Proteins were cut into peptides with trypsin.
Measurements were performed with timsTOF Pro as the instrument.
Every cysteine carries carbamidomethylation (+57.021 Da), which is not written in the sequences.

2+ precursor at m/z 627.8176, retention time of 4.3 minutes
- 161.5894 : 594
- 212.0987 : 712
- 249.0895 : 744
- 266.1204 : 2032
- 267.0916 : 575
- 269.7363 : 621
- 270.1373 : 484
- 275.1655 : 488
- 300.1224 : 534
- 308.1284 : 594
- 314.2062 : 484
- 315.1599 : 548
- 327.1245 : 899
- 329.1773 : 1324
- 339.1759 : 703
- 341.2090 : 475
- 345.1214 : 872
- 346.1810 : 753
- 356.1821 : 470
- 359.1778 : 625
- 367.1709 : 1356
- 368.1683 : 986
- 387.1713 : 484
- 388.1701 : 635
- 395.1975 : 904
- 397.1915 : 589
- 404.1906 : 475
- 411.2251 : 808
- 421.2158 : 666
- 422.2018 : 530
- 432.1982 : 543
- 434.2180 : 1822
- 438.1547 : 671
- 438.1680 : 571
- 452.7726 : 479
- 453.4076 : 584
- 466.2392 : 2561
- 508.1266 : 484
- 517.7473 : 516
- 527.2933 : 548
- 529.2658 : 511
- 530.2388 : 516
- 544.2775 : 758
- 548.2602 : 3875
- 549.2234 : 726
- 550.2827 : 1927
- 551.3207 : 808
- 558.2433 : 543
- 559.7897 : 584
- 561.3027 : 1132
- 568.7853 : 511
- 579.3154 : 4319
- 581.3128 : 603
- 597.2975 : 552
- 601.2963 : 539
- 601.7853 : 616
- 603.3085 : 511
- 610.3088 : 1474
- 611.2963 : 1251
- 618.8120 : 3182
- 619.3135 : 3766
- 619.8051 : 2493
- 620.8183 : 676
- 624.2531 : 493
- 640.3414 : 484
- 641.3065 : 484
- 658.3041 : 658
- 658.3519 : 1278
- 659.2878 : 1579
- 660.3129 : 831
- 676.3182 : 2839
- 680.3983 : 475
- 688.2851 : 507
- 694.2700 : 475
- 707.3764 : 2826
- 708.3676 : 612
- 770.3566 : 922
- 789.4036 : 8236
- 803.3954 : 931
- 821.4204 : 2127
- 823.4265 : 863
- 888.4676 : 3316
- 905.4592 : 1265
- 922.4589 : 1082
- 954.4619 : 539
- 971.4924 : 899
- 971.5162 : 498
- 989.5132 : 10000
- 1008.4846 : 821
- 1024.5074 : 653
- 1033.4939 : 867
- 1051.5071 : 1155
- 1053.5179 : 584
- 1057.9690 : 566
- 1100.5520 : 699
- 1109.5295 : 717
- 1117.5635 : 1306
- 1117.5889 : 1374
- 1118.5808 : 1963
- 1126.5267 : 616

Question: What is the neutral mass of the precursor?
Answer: Result 1253.621 Da; calc: (m/z − 1.00728) × 2.

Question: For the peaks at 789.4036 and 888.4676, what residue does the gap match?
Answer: For a gap of 99.0640, the match is valine (V), with residue mass 99.0684.

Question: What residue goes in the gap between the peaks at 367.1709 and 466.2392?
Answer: The separation is 99.0683, consistent with valine (V) at residue mass 99.0684.

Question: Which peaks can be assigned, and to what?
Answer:
y4	434.2180
y5	548.2602
y6	676.3182
y7	789.4036
y7^2	395.1975
y8	888.4676
y9	989.5132
y10	1117.5889
b2	266.1204
b3	367.1709
b4	466.2392
b5	579.3154
b6	707.3764
b7	821.4204
b8	922.4589
b9	1051.5071
y3-18	315.1599
y6-18	658.3041
y6-17	659.2878
y9-18	971.5162
y10-17	1100.5520
y10-18^2	550.2827
b5-18	561.3027
b7-18	803.3954
b8-17	905.4592
b9-18	1033.4939
b9-17^2	517.7473
a3	339.1759
a5	551.3207
parent-18^2	618.8120
parent-17^2	619.3135
internal TVL	314.2062
internal QTV	329.1773

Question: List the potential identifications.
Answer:
1) HQTVLQNTEGK - secure, 99%

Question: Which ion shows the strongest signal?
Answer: m/z 989.5132 is due to y9, that is, the last 9 residues (TVLQNTEGK), charge 1+.